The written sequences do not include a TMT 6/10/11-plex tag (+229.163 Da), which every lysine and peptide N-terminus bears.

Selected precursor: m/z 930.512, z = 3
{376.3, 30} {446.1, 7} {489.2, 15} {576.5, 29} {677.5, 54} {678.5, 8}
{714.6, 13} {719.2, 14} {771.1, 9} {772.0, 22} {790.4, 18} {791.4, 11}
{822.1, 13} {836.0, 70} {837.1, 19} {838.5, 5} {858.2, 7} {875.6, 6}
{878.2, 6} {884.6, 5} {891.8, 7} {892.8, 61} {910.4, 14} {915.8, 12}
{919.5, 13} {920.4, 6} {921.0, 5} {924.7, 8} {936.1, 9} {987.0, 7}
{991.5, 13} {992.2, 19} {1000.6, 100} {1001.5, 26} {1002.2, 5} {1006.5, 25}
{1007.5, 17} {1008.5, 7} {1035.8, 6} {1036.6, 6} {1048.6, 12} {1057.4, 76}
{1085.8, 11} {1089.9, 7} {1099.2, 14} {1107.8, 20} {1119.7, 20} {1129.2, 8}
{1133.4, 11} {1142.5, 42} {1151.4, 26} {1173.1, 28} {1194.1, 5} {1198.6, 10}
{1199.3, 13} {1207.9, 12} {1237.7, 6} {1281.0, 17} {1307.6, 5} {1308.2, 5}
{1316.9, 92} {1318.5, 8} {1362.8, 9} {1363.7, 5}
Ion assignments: 376.3 [y1], 489.2 [y2], 576.5 [y3], 677.5 [y4], 790.4 [y5], 919.5 [y6], 1006.5 [y7], 1119.7 [y8], 1362.8 [y10], 1129.2 [y18²⁺], 1173.1 [y19²⁺], 446.1 [b2], 719.2 [b5], 875.6 [b6], 714.6 [b11²⁺], 836.0 [b13²⁺], 892.8 [b14²⁺], 936.1 [b15²⁺], 1000.6 [b16²⁺], 1057.4 [b17²⁺], 1107.8 [b18²⁺], 1151.4 [b19²⁺], 1207.9 [b20²⁺], 991.5 [b16-H2O²⁺], 1198.6 [b20-H2O²⁺], 1142.5 [b19-H2O²⁺ or b19-NH3²⁺], 924.7 [p-H2O³⁺], 678.5 [y4+i], 791.4 [y5+i], 920.4 [y6+i], 1007.5 [y7+i], 1363.7 [y10+i]
ID: SESGERPQITINEISEITSIK, 0.99
Mods: only the fixed ones
Cleavages seen: 13 of 20
Protein match: Histone acetyltransferase KAT5 (KAT5, Q92993)
Position in protein: 431-451

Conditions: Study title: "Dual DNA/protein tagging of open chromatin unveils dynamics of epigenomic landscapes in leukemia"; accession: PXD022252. This sample is of Homo sapiens origin. The study introduces iDAPT, a combined transposase/peroxidase method that tags DNA and proteins at accessible chromatin, and uses iDAPT-MS to identify proteins bound to open chromatin. It was applied to human leukemia cell lines, including granulocytic differentiation of acute promyelocytic leukemia cells. Conditions are multiplexed by TMT labelling within each run. Biotin-labelled nuclear lysates enriched on streptavidin beads, on-bead LysC/trypsin digestion, TMT labelling, pooling, basic reversed-phase fractionation into 24 fractions; nanoLC on Accucore C18, Orbitrap Fusion with SPS-MS3 TMT quantification. Conditions of this sample: material: nuclear lysate; extract: streptavidin enrichment of biotin-tagged chromatin proteins. Digestion enzyme: trypsin. Fragmentation: CID; instrument: LTQ Orbitrap. The fragment scans are low resolution (about ±0.5 m/z).